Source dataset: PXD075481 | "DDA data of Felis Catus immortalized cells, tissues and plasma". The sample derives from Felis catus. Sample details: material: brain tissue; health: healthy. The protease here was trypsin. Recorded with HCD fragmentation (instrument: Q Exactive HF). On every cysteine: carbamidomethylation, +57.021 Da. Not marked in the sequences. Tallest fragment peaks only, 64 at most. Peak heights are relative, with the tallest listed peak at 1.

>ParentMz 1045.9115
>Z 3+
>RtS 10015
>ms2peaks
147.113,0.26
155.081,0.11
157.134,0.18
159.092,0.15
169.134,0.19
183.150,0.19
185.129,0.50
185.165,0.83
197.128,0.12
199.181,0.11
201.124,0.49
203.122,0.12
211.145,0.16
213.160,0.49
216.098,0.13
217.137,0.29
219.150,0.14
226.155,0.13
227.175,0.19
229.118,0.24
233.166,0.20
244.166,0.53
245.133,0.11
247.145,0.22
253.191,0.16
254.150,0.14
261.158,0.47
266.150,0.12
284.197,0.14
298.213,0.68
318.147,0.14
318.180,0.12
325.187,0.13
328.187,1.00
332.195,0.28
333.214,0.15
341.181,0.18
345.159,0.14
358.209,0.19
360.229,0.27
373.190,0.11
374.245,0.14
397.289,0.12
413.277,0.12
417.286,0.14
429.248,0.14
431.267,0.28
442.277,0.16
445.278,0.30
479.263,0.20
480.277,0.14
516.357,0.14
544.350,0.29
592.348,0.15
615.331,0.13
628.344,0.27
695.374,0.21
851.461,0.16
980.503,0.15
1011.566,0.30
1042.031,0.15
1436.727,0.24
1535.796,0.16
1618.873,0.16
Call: ALLFVILSPVGPYFSSGTFKPVSLWANPK [90%]
Mods: none
Formula: C154H231N33O37
Precursor error: -2.6 ppm
Intensity explained: 36%
Bond coverage: 12 of 28
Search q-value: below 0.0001
Source protein: Branched-chain-amino-acid aminotransferase (BCAT1, A0ABI7XPE7)
Protein positions: 252-280
Taxon: Felis catus
Neutral mass: 3134.713 Da
Order taken from the database: A1-L2, I6-V10, G11-F14, S15-K20, P21-L24
Fragment annotation:
  147.113 y(1)
  244.166 y(2)
  358.209 y(3)
  429.248 y(4)
  615.331 y(5)
  1011.566 y(9)
  1618.873 y(15)
  1042.031 y(19)++
  185.129 b(2)
  298.213 b(3)
  445.278 b(4)
  544.350 b(5)
  226.155 y(2)-H2O
  341.181 y(3)-NH3
  157.134 a(2)
  417.286 a(4)
  516.357 a(5)
  254.150 int PVG
  318.147 int GPY
  360.229 int LFV
  374.245 int LLF
  413.277 int VILS
  159.092 immonium W
Probably co-isolated: VIDIFDTDGNGEVDFKEFIEGVSQFSVK [z=3] - b(2) 213.160, b(3) 328.187, y(3) 333.214, y(6) 695.374, y(8) 851.461, y(9) 980.503